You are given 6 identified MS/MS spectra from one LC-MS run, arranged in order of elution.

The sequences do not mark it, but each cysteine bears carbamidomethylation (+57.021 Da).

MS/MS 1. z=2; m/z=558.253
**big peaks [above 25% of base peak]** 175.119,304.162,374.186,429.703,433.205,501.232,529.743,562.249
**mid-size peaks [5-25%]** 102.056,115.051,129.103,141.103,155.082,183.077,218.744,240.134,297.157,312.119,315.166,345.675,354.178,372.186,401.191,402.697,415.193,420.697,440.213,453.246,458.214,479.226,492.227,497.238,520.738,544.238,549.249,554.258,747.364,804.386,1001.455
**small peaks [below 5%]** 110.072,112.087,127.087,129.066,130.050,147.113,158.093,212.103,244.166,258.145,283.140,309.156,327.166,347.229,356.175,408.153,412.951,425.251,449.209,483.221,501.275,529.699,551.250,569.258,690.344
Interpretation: (-17.03)-QAEK(+114.04)EEER, probability 0.99
Molecular formula: C44H70N14O20
Cleavages seen: 6 of 7
From protein: Polyribonucleotide 5'-hydroxyl-kinase Clp1 (CLP1, Q92989)
Assignments: 102.056 is imm(E); 112.087 is imm(R-NH3); 155.082 is a2; 158.093 is y1-NH3; 175.119 is y1; 183.077 is b2; 304.162 is y2; 312.119 is b3; 354.178 is internal EK(+114.04)-H2O; 372.186 is internal EK(+114.04); 402.697 is y5++; 415.193 is y3-H2O; 433.205 is y3; 458.214 is y6-H2O++; 483.221 is internal EK(+114.04)E-H2O; 501.232 is internal EK(+114.04)E; 544.238 is y4-H2O; 549.249 is p-H2O++; 554.258 is b4; 562.249 is y4; 804.386 is y5

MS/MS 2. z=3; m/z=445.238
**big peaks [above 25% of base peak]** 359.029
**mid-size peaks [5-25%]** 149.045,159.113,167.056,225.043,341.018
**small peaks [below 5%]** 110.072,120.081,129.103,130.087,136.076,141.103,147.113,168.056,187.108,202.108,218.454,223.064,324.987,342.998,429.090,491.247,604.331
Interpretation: SVDVSK(+114.04)LGASEK, probability 0.90
Molecular formula: C55H96N16O22
Cleavages seen: 4 of 11
From protein: DnaJ homolog subfamily C member 1 (DNAJC1, Q96KC8)
Assignments: 129.103 is y1-H2O; 130.087 is y1-NH3; 147.113 is y1; 159.113 is a2; 187.108 is b2; 491.247 is y5; 604.331 is y6

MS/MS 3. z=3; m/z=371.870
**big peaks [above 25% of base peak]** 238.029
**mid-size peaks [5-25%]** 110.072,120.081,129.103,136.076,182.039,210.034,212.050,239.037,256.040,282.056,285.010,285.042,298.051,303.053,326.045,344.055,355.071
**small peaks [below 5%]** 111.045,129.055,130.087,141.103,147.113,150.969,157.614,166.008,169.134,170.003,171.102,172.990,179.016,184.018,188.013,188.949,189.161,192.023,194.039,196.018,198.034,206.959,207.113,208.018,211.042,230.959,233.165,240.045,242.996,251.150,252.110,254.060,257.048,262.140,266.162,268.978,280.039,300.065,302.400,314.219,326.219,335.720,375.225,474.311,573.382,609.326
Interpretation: K(+114.04)VYSFLDK, probability 0.90
Molecular formula: C52H80N12O15
Cleavages seen: 4 of 7
From protein: Nucleoporin NUP188 (NUP188, Q5SRE5)
Assignments: 120.081 is imm(F); 129.103 is y1-H2O; 130.087 is y1-NH3; 136.076 is imm(Y); 147.113 is y1; 262.140 is y2; 314.219 is a2; 375.225 is y3; 609.326 is y5

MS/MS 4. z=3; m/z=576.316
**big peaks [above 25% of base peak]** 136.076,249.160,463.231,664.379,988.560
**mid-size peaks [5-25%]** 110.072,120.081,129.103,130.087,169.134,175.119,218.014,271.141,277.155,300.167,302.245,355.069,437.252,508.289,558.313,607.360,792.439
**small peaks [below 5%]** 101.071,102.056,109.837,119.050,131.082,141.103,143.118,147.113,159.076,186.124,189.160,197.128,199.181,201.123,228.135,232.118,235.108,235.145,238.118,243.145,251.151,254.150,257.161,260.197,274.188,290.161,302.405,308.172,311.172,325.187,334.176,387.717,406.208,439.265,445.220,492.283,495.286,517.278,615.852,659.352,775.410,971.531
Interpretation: YIYGK(+114.04)PVQGVAYVR, probability 0.99
Molecular formula: C81H123N21O21
Cleavages seen: 10 of 13
Assignments: 101.071 is imm(Q); 136.076 is imm(Y); 169.134 is internal PV-CO; 175.119 is y1; 197.128 is internal PV; 228.135 is internal VQ; 235.108 is internal AY; 249.160 is a2; 257.161 is y2-NH3; 274.188 is y2; 277.155 is b2; 300.167 is internal GK(+114.04); 325.187 is internal PVQ; 334.176 is internal IYG; 437.252 is y3; 439.265 is internal K(+114.04)PV; 463.231 is internal YGK(+114.04); 508.289 is y4; 607.360 is y5; 615.852 is y10++; 664.379 is y6; 775.410 is y7-NH3; 792.439 is y7; 971.531 is y9-NH3; 988.560 is y9

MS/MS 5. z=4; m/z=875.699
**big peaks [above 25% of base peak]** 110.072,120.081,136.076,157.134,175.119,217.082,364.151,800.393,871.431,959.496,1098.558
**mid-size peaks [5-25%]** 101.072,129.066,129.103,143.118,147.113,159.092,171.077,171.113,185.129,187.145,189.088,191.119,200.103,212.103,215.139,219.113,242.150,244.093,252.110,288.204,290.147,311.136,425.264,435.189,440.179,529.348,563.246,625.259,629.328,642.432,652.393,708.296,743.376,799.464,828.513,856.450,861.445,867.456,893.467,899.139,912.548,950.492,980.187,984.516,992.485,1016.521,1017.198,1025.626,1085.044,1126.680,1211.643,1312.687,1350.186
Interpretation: TDFAQK(+114.04)LASALAHNPNSGLHTINLAGNPLEDR, probability 0.99
Molecular formula: C150H239N47O50
Cleavages seen: 19 of 31
From protein: F-actin-uncapping protein LRRC16A (CARMIL1, Q5VZK9)
Assignments: 101.072 is imm(Q); 110.072 is imm(H); 120.081 is imm(F); 129.066 is internal AG; 143.118 is internal GL-CO; 157.134 is internal LA-CO; 171.113 is internal GL; 175.119 is y1; 185.129 is internal LA; 187.145 is internal TI-CO; 189.088 is a2; 191.119 is internal FA-CO; 200.103 is internal AQ; 212.103 is internal NP; 215.139 is internal TI; 217.082 is b2; 219.113 is internal FA; 242.150 is internal LAG; 252.110 is internal HN; 290.147 is y2; 364.151 is b3; 435.189 is b4; 563.246 is b5; 629.328 is y5; 743.376 is y6; 800.393 is y7; 861.445 is y25+++; 871.431 is y8; 899.139 is y26+++; 950.492 is y18-H2O++; 959.496 is y18++; 984.516 is y9; 1016.521 is y19++; 1085.044 is y20++; 1098.558 is y10; 1211.643 is y11; 1312.687 is y12

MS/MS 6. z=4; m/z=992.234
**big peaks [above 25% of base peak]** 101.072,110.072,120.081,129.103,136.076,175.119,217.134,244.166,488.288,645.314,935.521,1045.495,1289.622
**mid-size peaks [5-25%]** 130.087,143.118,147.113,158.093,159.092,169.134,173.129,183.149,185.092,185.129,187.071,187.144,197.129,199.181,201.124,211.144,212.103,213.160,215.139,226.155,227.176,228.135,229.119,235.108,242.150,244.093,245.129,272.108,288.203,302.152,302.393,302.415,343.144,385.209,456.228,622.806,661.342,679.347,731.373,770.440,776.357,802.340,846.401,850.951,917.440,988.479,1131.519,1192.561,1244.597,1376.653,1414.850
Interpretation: ESEK(+114.04)LSDDLILLLQDQCTNLFSPFGAADQDPFPK, probability 0.90
Molecular formula: C175H269N43O60S
Cleavages seen: 14 of 33
From protein: Mediator of RNA polymerase II transcription subunit 13 (MED13, Q9UHV7)
Assignments: 101.072 is imm(Q); 120.081 is imm(F); 129.103 is y1-H2O; 130.087 is y1-NH3; 147.113 is y1; 226.155 is y2-H2O; 244.166 is y2; 302.152 is internal PFG; 488.288 is y4; 622.806 is b10++; 645.314 is y12++; 679.347 is b11++; 731.373 is y6; 846.401 is y7; 917.440 is y8; 988.479 is y9; 1045.495 is y10; 1131.519 is b9; 1192.561 is y11; 1244.597 is b10; 1289.622 is y12; 1376.653 is y13

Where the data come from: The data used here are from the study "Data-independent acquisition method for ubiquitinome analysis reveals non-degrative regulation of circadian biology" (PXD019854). Organism of origin: Homo sapiens. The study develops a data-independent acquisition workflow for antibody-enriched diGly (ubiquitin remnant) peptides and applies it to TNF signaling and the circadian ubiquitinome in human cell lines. Lysis in SDC buffer, reduction/alkylation, trypsin/LysC digestion; basic reversed-phase fractionation into 96 fractions concatenated into pools; K-ε-GG antibody diGly enrichment; nanoLC (50 cm C18) on Q Exactive HF-X, DDA Top12 HCD for library. The proteins were cleaved with trypsin. Frag. method: HCD.